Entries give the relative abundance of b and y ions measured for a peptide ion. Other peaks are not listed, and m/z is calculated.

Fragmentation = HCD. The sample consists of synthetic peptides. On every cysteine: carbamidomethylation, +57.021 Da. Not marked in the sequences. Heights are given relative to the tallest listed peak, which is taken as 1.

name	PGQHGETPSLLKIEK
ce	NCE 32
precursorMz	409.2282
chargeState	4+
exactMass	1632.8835
      Mass  Abundance Annotation
--------------------------------
   147.113       0.83         y1
   155.081       0.21         b2
   239.114       0.06       b5^2
   259.171       0.13       y4^2
   276.155       0.23         y2
   303.635       0.07       b6^2
   309.867       0.11       y8^3
   315.713       0.18       y5^2
   354.159       0.08       b7^2
   372.255       0.14       y6^2
   389.239       0.59         y3
   415.771       0.11       y7^2
   446.201       0.12       b9^2
   451.258       0.33      y12^3
   464.297       1.00       y8^2
   512.951       0.09      y14^3
   514.821       0.11       y9^2
   517.334       0.76         y4
   607.853       0.21      y11^2
   630.419       0.80         y5
   676.383       0.18      y12^2
   743.503       0.47         y6
   830.535       0.53         y7
   927.587       0.36         y8
END

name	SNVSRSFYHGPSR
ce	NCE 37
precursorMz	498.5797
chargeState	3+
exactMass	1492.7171
      Mass  Abundance Annotation
--------------------------------
   175.119       0.26         y1
   202.082       0.25         b2
   262.151       0.03         y2
   277.146       0.24       y5^2
   301.151       0.03         b3
   358.677       0.02       y6^2
   359.204       0.23         y3
   416.225       1.00         y4
   475.728       0.01       y8^2
   539.757       0.01       b9^2
   544.284       0.05         b5
   553.284       0.35         y5
   553.778       0.02       y9^2
   568.268       0.04      b10^2
   597.294       0.25      y10^2
   631.316       0.08         b6
   646.828       0.25      y11^2
   703.850       0.07      y12^2
   716.347       0.09         y6
   778.384       0.23         b7
   863.416       0.03         y7
   941.448       0.25         b8
   950.448       0.05         y8
END

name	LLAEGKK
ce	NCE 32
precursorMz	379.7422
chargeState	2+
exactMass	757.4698
      Mass  Abundance Annotation
--------------------------------
   147.113       0.24         y1
   227.175       0.12         b2
   266.658       0.04       y5^2
   323.200       0.07       y6^2
   461.272       0.02         y4
   532.309       1.00         y5
   645.393       0.53         y6
END

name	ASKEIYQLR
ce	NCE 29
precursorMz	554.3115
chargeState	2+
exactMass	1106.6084
      Mass  Abundance Annotation
--------------------------------
   159.076       0.05         b2
   175.119       0.12         y1
   287.171       0.10         b3
   288.203       0.06         y2
   416.214       0.26         b4
   416.262       0.09         y3
   475.277       0.59       y7^2
   518.793       0.31       y8^2
   529.298       0.11         b5
   579.325       0.59         y4
   692.409       0.71         y5
   820.420       0.01         b7
   821.452       1.00         y6
   949.547       0.12         y7
  1036.579       0.01         y8
END

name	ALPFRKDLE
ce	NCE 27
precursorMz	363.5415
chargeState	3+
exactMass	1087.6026
      Mass  Abundance Annotation
--------------------------------
   148.060       0.12         y1
   185.128       0.08         b2
   261.145       0.05         y2
   282.181       0.02         b3
   452.748       1.00       y7^2
   504.266       0.03         y4
   509.290       0.03       y8^2
   660.367       0.07         y5
   807.436       0.11         y6
END

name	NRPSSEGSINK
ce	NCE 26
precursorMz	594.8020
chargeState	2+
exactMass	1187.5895
      Mass  Abundance Annotation
--------------------------------
   147.113       0.40         y1
   261.156       0.52         y2
   271.151       0.15         b2
   518.293       0.12         y5
   537.781       1.00      y10^2
   671.311       0.16         b6
   815.364       0.29         b8
   918.453       0.41         y9
   928.448       0.70         b9
  1042.491       0.15        b10
END

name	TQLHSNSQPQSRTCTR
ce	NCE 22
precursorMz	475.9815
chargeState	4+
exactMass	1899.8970
      Mass  Abundance Annotation
--------------------------------
   230.114       0.12         b2
   335.835       0.12       y8^3
   341.169       0.03       b6^2
   384.685       0.06       b7^2
   448.715       0.11       b8^2
   454.722       0.03       y7^2
   480.257       0.02         b4
   503.248       1.00       y8^2
   520.243       0.05      y13^3
   557.938       0.38      y14^3
   567.278       0.06       y9^2
   600.624       0.06      y15^3
   610.794       0.05      y10^2
   681.331       0.02         b6
   711.331       0.03      y12^2
   768.363       0.03         b7
END